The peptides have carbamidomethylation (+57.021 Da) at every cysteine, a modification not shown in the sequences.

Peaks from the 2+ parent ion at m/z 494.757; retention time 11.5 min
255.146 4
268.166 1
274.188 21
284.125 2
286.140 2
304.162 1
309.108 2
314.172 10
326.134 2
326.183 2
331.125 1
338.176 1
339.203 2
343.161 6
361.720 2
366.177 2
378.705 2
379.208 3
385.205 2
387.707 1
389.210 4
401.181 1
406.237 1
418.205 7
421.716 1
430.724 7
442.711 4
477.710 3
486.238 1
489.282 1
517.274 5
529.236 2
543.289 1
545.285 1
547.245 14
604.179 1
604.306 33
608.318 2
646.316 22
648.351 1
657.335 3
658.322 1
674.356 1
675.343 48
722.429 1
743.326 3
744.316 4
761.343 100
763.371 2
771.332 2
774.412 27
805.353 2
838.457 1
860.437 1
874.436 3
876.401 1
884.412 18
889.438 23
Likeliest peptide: VDVASQDVR [very strong, 99%]
Modified residues: none
Molecular formula: C40H69N13O16
Calculated monoisotopic mass: 987.4985 Da
Explained intensity: 45%
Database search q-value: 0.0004
Protein match: RND transporter, hydrophobe/amphiphile efflux-1 (HAE1) family (MXAN_2967, Q1D847)
Position in protein: 99-107
Protein's organism: Myxococcus xanthus
Observed mass: 987.499 Da
Order not fixed by the main ion series: V8-R9
Fragment matches: 274.188 y_2, 286.140 int(DVA), 314.172 b_3, 331.125 int(SQD), 338.176 y_6^2+, 343.161 int(QDV), 378.705 y_7-H2O^2+, 385.205 b_4, 387.707 y_7^2+, 389.210 y_3, 517.274 y_4, 604.306 y_5, 657.335 y_6-H2O, 658.322 y_6-NH3, 675.343 y_6, 774.412 y_7, 889.438 y_8
Likely also present: HASAQIAENAGSVAR, 3+, precursor 494.59. Ions: 489.282 y_5, 608.318 b_6, 674.356 y_7, 874.436 y_9

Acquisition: Species of origin: Myxococcus xanthus DK 1622. Protease: trypsin. How were the spectra acquired? On Orbitrap Exploris 480, using HCD.